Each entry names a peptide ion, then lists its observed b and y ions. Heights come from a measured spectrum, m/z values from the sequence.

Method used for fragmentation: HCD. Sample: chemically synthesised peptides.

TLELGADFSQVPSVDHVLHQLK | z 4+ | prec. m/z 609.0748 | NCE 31
  (147.113,8.0) "y1"
  (215.139,23.0) "b2"
  (260.197,6.0) "y2"
  (344.182,11.0) "b3"
  (388.255,3.0) "y3"
  (424.907,16.0) "y11 3+"
  (437.767,2.0) "y7 2+"
  (457.266,4.0) "b4"
  (495.280,3.0) "y8 2+"
  (514.287,2.0) "b5"
  (525.314,6.0) "y4"
  (544.814,3.0) "y9 2+"
  (585.324,4.0) "b6"
  (588.330,8.0) "y10 2+"
  (636.857,100.0) "y11 2+"
  (638.398,8.0) "y5"
  (686.391,16.0) "y12 2+"
  (700.351,12.0) "b7"
  (737.467,3.0) "y6"
  (750.420,3.0) "y13 2+"
  (793.936,9.0) "y14 2+"
  (867.470,2.0) "y15 2+"
  (874.526,6.0) "y7"
  (924.984,1.0) "y16 2+"
  (989.013,2.0) "y18 2+"
  (989.553,9.0) "y8"
  (1062.510,2.0) "b10"
  (1175.653,2.0) "y10"
  (1272.706,11.0) "y11"

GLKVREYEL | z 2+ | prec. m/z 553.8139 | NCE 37
  (132.102,30.0) "y1"
  (171.113,11.0) "b2"
  (277.692,3.0) "b5 2+"
  (299.208,2.0) "b3"
  (342.214,5.0) "b6 2+"
  (398.276,8.0) "b4"
  (423.745,4.0) "b7 2+"
  (468.761,17.0) "y7 2+"
  (488.267,6.0) "b8 2+"
  (525.303,2.0) "y8 2+"
  (683.420,13.0) "b6"
  (709.352,34.0) "y5"
  (808.420,100.0) "y6"
  (846.483,13.0) "b7"
  (936.515,84.0) "y7"
  (975.526,21.0) "b8"

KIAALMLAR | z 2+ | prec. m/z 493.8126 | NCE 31
  (175.119,4.0) "y1"
  (242.186,6.0) "b2"
  (246.156,1.0) "y2"
  (313.223,2.0) "b3"
  (359.240,2.0) "y3"
  (384.261,1.0) "b4"
  (490.281,9.0) "y4"
  (497.345,1.0) "b5"
  (603.365,12.0) "y5"
  (674.402,18.0) "y6"
  (745.439,100.0) "y7"
  (858.523,38.0) "y8"

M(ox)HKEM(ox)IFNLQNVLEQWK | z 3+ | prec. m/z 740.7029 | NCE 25
  (147.113,23.1) "y1"
  (285.102,3.8) "b2"
  (333.192,23.1) "y2"
  (401.683,7.7) "b6 2+"
  (413.197,3.8) "b3"
  (475.217,23.1) "b7 2+"
  (522.777,7.7) "y8 2+"
  (532.239,30.8) "b8 2+"
  (579.319,7.7) "y9 2+"
  (588.781,53.9) "b9 2+"
  (590.293,38.5) "y4"
  (636.341,7.7) "y10 2+"
  (652.810,61.5) "b10 2+"
  (703.377,84.6) "y5"
  (709.831,46.1) "b11 2+"
  (759.366,57.7) "b12 2+"
  (802.446,38.5) "y6"
  (815.908,15.4) "b13 2+"
  (880.429,15.4) "b14 2+"
  (916.489,100.0) "y7"
  (944.458,19.2) "b15 2+"
  (949.427,15.4) "b7"
  (1037.498,15.4) "b16 2+"
  (1044.547,61.5) "y8"
  (1063.470,15.4) "b8"
  (1157.631,26.9) "y9"
  (1271.674,23.1) "y10"

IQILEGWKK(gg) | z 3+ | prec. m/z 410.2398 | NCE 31
  (242.150,100.0) "b2"
  (261.156,20.0) "y1"
  (288.169,6.0) "y3 2+"
  (355.234,30.0) "b3"
  (389.251,40.0) "y2"
  (575.330,76.0) "y3"
  (632.351,46.0) "y4"
  (761.394,53.0) "y5"
  (874.478,41.0) "y6"

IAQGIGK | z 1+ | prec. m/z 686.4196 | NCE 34
  (147.113,12.0) "y1"
  (185.128,13.0) "b2"
  (204.134,57.0) "y2"
  (313.187,21.0) "b3"
  (317.218,32.0) "y3"
  (370.208,100.0) "b4"
  (374.240,79.0) "y4"
  (483.293,14.0) "b5"
  (502.298,32.0) "y5"
  (540.314,4.0) "b6"
  (573.336,39.0) "y6"

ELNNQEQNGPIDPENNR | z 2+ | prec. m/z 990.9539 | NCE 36
  (175.119,3.0) "y1"
  (289.162,2.0) "y2"
  (403.205,6.0) "y3"
  (471.220,2.0) "b4"
  (599.278,2.0) "b5"
  (629.300,100.0) "y5"
  (744.327,8.0) "y6"
  (954.464,7.0) "y8"
  (1011.485,10.0) "y9"
  (1125.528,7.0) "y10"
  (1253.587,3.0) "y11"
  (1382.630,2.0) "y12"

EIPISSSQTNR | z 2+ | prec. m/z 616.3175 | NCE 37
  (175.119,7.0) "y1"
  (243.134,4.0) "b2"
  (289.162,2.0) "y2"
  (390.210,3.0) "y3"
  (495.254,7.0) "y9 2+"
  (518.268,3.0) "y4"
  (605.300,11.0) "y5"
  (692.332,18.0) "y6"
  (779.364,100.0) "y7"
  (892.448,27.0) "y8"
  (989.501,41.0) "y9"

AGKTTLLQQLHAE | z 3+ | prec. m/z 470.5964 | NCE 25
  (129.066,3.0) "b2"
  (148.060,5.0) "y1"
  (219.098,4.0) "y2"
  (257.161,3.0) "b3"
  (286.674,4.0) "b6 2+"
  (299.153,2.0) "y5 2+"
  (343.216,8.0) "b7 2+"
  (356.156,22.0) "y3"
  (358.208,2.0) "b4"
  (363.182,9.0) "y6 2+"
  (407.245,6.0) "b8 2+"
  (419.725,9.0) "y7 2+"
  (459.256,12.0) "b5"
  (469.241,23.0) "y4"
  (572.340,100.0) "b6"
  (596.346,1.0) "b11 2+"
  (597.299,38.0) "y5"
  (641.362,3.0) "y11 2+"
  (669.872,6.0) "y12 2+"
  (685.424,22.0) "b7"
  (725.358,39.0) "y6"
  (813.483,4.0) "b8"
  (838.442,8.0) "y7"

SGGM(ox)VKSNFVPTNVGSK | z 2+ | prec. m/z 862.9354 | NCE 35
  (147.113,6.0) "y1"
  (202.082,17.0) "b3"
  (234.145,10.0) "y2"
  (291.166,30.0) "y3"
  (349.118,31.0) "b4"
  (390.235,16.0) "y4"
  (448.186,11.0) "b5"
  (504.278,10.0) "y5"
  (605.325,4.0) "y6"
  (639.346,4.0) "y12 2+"
  (702.378,100.0) "y7"
  (801.446,9.0) "y8"
  (924.424,6.0) "b9"
  (948.515,5.0) "y9"
  (1023.493,12.0) "b10"
  (1062.558,5.0) "y10"
  (1149.590,20.0) "y11"
  (1277.685,14.0) "y12"
  (1376.753,3.0) "y13"

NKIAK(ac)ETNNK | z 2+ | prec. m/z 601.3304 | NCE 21
  (147.113,8.0) "y1"
  (243.145,40.0) "b2"
  (356.229,41.0) "b3"
  (427.266,19.0) "b4"
  (597.372,14.0) "b5"
  (605.289,13.0) "y5"
  (726.414,16.0) "b6"
  (775.394,23.0) "y6"
  (827.462,28.0) "b7"
  (846.432,74.0) "y7"
  (959.516,100.0) "y8"
  (1055.548,7.0) "b9"

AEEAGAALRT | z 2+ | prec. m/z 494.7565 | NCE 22
  (201.087,90.0) "b2"
  (330.130,45.0) "b3"
  (389.251,21.0) "y3"
  (394.717,23.0) "y8 2+"
  (401.167,27.0) "b4"
  (435.227,22.0) "b9 2+"
  (460.288,58.0) "y4"
  (531.325,63.0) "y5"
  (588.346,100.0) "y6"
  (659.383,81.0) "y7"
  (788.426,85.0) "y8"

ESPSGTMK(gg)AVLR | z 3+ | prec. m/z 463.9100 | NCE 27
  (175.119,18.0) "y1"
  (217.082,11.0) "b2"
  (288.203,28.0) "y2"
  (350.727,35.0) "y5 2+"
  (387.271,42.0) "y3"
  (416.247,21.0) "y6 2+"
  (458.309,92.0) "y4"
  (466.771,6.0) "y7 2+"
  (495.282,10.0) "y8 2+"
  (538.798,18.0) "y9 2+"
  (587.324,100.0) "y10 2+"
  (630.840,6.0) "y11 2+"
  (700.446,18.0) "y5"
  (831.487,9.0) "y6"
  (989.556,8.0) "y8"
  (1076.588,10.0) "y9"